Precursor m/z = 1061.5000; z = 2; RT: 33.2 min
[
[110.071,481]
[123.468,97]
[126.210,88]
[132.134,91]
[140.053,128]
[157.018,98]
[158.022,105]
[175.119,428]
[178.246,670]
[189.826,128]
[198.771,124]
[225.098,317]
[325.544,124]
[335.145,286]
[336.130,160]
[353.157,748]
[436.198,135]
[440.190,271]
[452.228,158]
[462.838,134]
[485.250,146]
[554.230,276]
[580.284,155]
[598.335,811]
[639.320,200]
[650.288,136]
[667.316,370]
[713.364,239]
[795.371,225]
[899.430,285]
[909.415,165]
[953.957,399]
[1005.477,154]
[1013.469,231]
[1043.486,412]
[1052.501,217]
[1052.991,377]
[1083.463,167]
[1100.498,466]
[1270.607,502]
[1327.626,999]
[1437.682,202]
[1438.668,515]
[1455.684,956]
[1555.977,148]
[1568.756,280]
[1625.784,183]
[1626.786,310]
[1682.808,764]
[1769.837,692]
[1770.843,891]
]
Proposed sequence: TNHSGGIQGGISNGEDIYFR, probability 99%
PTMs: none
Error: -1.0 ppm
Share of listed intensity explained: 83%
Backbone bonds with an ion: 16 of 19
Protein: Chorismate synthase (aroC, A0AAD1F7M8)
Location: 280-299
Observed mass: 2120.985 Da
Assignments:
- y12, 1327.626
- y13, 1455.684
- y17 isotope, 1770.843
- y4, 598.335
- y16, 1682.808
- b3, 353.157
- y17, 1769.837
- y13-NH3, 1438.668
- y11, 1270.607
- H immonium, 110.071
- y9, 1100.498
- y1, 175.119
- y18++, 953.957
- parent-NH3++, 1052.991
- b7, 667.316
- int HS, 225.098
- y15 isotope, 1626.786
- b3-H2O, 335.145
- y7, 899.430
- y14, 1568.756
- b6, 554.230
- b4, 440.190
- y5, 713.364
- y8, 1013.469
- b8, 795.371
- parent-H2O++, 1052.501
- y13-H2O, 1437.682
- a7, 639.320
- y15, 1625.784
- y9-NH3, 1083.463
- b10, 909.415
- b3-NH3, 336.130
- b11-NH3, 1005.477
- y3, 485.250
- b7-NH3, 650.288

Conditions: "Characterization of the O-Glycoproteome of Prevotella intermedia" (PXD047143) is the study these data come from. The analysed material came from Prevotella intermedia ATCC 25611 = DSM 20706. Conditions of this sample: strain: ATCC 25611. The digest was prepared with trypsin. Tandem mass spectra were obtained on Orbitrap Fusion Lumos by means of HCD fragmentation.